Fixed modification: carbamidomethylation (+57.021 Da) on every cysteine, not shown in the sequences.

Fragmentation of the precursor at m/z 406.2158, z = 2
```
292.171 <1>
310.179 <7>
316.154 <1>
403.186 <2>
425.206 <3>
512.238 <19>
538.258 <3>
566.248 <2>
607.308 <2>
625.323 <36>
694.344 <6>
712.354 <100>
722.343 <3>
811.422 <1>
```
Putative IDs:
1. VSLSDYK	confident, 99%
Mods: none
Monoisotopic mass: 810.4123 Da
Mass error: +5.8 ppm
Intensity explained: 95%
Backbone bonds with an ion: 5 of 6
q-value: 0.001
Neutral mass: 810.417 Da
Ions assigned: 310.179 (y2) | 425.206 (y3) | 512.238 (y4) | 625.323 (y5) | 712.354 (y6) | 607.308 (y5-H2O) | 694.344 (y6-H2O) | 811.422 (parent) | 316.154 (int LSD) | 403.186 (int SLSD)

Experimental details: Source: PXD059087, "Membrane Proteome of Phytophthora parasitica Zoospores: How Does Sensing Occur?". Sample organism: Phytophthora nicotianae. Conditions of this sample: material: zoospore flagella membrane fraction; time: zoospore stage; medium: V8 liquid medium, then 2% water agar for 7 days, zoospores released in water; extract: membrane-enriched (Mem-PER), SDS-PAGE gel band in-gel tryptic digest. Enzyme used for proteolysis: trypsin. Acquisition instrument: timsTOF Pro.